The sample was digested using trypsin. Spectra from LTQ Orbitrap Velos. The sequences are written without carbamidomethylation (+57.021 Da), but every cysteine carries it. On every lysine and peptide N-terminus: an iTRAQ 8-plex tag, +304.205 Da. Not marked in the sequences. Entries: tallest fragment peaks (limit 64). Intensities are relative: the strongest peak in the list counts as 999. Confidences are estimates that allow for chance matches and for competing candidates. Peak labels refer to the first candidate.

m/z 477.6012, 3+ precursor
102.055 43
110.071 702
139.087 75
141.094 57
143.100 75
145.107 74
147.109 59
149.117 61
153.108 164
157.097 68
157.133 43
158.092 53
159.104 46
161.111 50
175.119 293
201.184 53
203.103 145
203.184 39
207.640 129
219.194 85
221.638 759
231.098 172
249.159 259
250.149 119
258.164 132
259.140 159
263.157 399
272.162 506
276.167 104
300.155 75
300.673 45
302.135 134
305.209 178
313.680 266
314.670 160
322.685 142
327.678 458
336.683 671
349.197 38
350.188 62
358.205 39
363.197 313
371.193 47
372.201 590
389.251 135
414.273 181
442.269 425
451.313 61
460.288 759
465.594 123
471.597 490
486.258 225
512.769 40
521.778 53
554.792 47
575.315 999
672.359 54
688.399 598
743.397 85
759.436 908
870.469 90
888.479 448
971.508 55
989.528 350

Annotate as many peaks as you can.
575.315,y5
759.436,y7
221.638,b1²⁺
460.288,y4
110.071,H immonium
336.683,b3²⁺
688.399,y6
372.201,b4²⁺
272.162,b2²⁺
471.597,prec-H2O³⁺
327.678,b3-H2O²⁺
888.479,y8
442.269,b1
263.157,b2-H2O²⁺
989.528,y9
363.197,b4-H2O²⁺
175.119,y1
486.258,b6²⁺
414.273,a1
231.098,int. TE
259.140,y2-NH3
203.103,int. TE-CO
389.251,y3
302.135,int. TEA
276.167,y2
870.469,y8-H2O
743.397,b4
300.155,int. ALD
971.508,b6
672.359,b3
521.778,b7²⁺
158.092,y1-NH3
371.193,int. ALDA
102.055,E immonium
512.769,b7-H2O²⁺

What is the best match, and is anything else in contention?
HTEALDAITR
Probability correct: 99%

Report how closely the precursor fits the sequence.
Error -1.0 ppm vs. calculated m/z 477.6017.

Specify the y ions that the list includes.
y1, y2, y3, y4, y5, y6, y7, y8 and y9.

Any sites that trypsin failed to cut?
Zero missed sites.

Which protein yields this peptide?
phosphoenolpyruvate carboxylase (ptpepc1, F1SXA1), residues 505 to 514.